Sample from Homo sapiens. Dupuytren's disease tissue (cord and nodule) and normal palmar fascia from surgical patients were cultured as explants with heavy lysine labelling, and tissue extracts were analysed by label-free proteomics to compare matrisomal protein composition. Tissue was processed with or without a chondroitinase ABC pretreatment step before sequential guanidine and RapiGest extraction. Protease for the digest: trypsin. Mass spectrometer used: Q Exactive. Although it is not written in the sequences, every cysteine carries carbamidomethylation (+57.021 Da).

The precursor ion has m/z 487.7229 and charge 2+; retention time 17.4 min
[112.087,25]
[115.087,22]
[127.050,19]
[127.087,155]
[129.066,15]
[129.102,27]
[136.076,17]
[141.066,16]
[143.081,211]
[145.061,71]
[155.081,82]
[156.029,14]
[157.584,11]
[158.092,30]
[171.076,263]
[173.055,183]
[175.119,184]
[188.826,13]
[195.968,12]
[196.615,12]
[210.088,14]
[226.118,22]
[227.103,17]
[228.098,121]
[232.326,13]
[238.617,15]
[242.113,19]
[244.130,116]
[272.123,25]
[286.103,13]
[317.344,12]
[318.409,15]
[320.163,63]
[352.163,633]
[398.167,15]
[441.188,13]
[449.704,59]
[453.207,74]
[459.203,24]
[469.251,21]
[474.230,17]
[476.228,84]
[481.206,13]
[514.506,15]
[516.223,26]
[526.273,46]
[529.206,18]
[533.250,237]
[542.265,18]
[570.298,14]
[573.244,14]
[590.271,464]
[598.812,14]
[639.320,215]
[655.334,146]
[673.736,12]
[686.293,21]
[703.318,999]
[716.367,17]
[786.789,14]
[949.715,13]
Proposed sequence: DGVP(ox)GGP(ox)GMR
Confidence in the match: 85%
Close rivals: other (15%)
PTMs: oxidation on P4 and oxidation on P7
Elemental formula: C38H63N13O15S
Monoisotopic mass: 973.4287 Da
Mass error: +2.6 ppm
Matched intensity: 74%
Bond coverage: 6 of 9
Source protein: Collagen alpha-1(III) chain (COL3A1, P02461)
Annotated peaks:
| m/z | ion |
|---|---|
| 703.318 | y7 |
| 352.163 | y7(2+) |
| 590.271 | y6 |
| 171.076 | P(ox)G internal |
| 533.250 | y5 |
| 143.081 | P(ox)G-CO internal |
| 175.119 | y1 |
| 173.055 | b2 |
| 228.098 | P(ox)GG internal |
| 244.130 | a3 |
| 476.228 | y4 |
| 145.061 | a2 |
| 158.092 | y1-NH3 |
| 516.223 | y5-NH3 |
| 272.123 | b3 |
| 112.087 | imm. R-NH3 |
| 459.203 | y4-NH3 |
| 686.293 | y7-NH3 |
| 529.206 | P(ox)GGP(ox)GM internal |
| 398.167 | P(ox)GGP(ox)G internal |
| 573.244 | y6-NH3 |
| 481.206 | b6-H2O |